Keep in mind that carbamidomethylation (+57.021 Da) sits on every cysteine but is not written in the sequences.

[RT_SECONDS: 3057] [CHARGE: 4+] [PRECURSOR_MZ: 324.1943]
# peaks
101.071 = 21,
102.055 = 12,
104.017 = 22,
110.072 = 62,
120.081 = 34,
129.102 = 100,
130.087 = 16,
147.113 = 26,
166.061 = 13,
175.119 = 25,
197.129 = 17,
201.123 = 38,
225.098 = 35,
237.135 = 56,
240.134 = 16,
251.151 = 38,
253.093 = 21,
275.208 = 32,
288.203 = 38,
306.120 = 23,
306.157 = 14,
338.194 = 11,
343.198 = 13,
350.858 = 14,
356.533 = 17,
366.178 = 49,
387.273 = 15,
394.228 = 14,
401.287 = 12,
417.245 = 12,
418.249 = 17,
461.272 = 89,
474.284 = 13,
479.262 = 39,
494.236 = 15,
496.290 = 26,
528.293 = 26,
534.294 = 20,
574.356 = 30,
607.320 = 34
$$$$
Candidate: LLHDLQIGEKK
Estimated probability: 99%
Calculated mass: 1292.7452 Da; Mass error: +2.2 ppm; Bonds covered: 7 of 10; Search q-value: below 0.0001; From protein: RNA-binding protein 25 (RBM25, P49756); Location: 146-156; Neutral mass: 1292.748 Da
Peaks accounted for:
y1	147.113
y2	275.208
y4	461.272
y5	574.356
y9++	534.294
y9+++	356.533
y10+++	394.228
b4	479.262
b4++	240.134
b7++	417.245
y1-H2O	129.102
y1-NH3	130.087
y6-NH3++	343.198
internal LHD	366.178
internal HDLQ	494.236
imm(Q)	101.071
imm(E)	102.055
imm(H)	110.072

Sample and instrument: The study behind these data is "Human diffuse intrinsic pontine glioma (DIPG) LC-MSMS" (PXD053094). The sample was taken from Homo sapiens. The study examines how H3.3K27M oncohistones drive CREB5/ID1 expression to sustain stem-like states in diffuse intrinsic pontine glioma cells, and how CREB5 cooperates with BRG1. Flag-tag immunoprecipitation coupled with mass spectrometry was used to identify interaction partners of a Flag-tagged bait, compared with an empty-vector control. Sample details: material: anti-Flag immunoprecipitate from whole-cell lysate; extract: Flag affinity pull-down, SDS-PAGE gel bands. The digesting enzyme was trypsin. Acquisition details: instrument Q Exactive HF, fragmentation HCD.